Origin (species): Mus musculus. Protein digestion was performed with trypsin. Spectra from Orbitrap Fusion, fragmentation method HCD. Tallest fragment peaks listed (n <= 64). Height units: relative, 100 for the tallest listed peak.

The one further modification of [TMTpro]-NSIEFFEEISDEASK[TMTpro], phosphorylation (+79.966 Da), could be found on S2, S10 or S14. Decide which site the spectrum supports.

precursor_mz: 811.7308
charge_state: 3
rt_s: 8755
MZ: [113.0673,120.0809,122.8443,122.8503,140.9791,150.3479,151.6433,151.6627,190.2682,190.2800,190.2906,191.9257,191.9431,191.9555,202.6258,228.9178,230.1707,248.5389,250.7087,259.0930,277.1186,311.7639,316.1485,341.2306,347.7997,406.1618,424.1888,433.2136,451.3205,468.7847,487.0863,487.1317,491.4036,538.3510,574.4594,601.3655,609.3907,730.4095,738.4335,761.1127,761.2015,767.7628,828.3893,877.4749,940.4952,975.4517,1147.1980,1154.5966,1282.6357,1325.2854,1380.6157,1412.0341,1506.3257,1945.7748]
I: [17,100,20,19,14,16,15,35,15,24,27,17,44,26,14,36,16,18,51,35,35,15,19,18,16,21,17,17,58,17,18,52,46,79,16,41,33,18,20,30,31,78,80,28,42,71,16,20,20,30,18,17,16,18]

The residue carrying it is S2: [TMTpro]-NS[Phospho]IEFFEEISDEASK[TMTpro]. Agreement with b(4) at 828.3893, y(6) at 940.4952 and b(5) at 975.4517 is found for S2 but not for S10. Localization to S2 is in line with y(2) at 538.3510, b(4) at 828.3893 and b(5) at 975.4517; localization to S14 is not.

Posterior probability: 99%
Fragment assignments: 120.0809 is imm(F), 316.1485 is internal ISD, 406.1618 is internal FEE, 424.1888 is internal EFF, 451.3205 is y(1), 538.3510 is y(2), 601.3655 is b(3)-H3PO4, 609.3907 is y(3), 730.4095 is b(4)-H3PO4, 738.4335 is y(4), 828.3893 is b(4), 877.4749 is b(5)-H3PO4, 940.4952 is y(6), 975.4517 is b(5), 1282.6357 is b(8)-H3PO4, 1380.6157 is b(8)